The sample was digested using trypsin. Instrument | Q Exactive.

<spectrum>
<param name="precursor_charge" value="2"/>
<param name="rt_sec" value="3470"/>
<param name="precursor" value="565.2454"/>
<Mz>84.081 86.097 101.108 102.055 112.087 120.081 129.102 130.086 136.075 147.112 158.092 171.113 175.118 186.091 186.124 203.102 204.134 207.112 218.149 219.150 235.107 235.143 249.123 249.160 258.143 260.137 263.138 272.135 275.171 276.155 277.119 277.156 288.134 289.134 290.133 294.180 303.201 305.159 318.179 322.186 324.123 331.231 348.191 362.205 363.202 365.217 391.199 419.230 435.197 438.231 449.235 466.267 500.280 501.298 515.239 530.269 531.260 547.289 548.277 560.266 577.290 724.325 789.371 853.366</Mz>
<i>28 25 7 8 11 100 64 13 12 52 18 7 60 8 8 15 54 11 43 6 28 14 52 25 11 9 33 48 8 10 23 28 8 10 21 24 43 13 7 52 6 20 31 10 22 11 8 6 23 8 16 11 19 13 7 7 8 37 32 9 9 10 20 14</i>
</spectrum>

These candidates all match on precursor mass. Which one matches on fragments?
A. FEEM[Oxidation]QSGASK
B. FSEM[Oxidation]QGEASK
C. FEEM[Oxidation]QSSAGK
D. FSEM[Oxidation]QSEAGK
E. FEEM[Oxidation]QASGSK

C.

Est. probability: 99%
Peak assignments:
y(1)	147.11
y(2)	204.13
y(3)	275.17
y(4)	362.21
y(5)	449.24
y(6)	577.29
y(7)	724.33
y(8)	853.37
b(2)	277.12
y(1)-H2O	129.10
y(1)-NH3	130.09
y(2)-H2O	186.12
y(3)-NH3	258.14
y(6)-NH3	560.27
y(8)-CH4SO	789.37
a(2)	249.12
imm(K-NH3)	84.08
imm(K)	101.11
imm(E)	102.06
imm(F)	120.08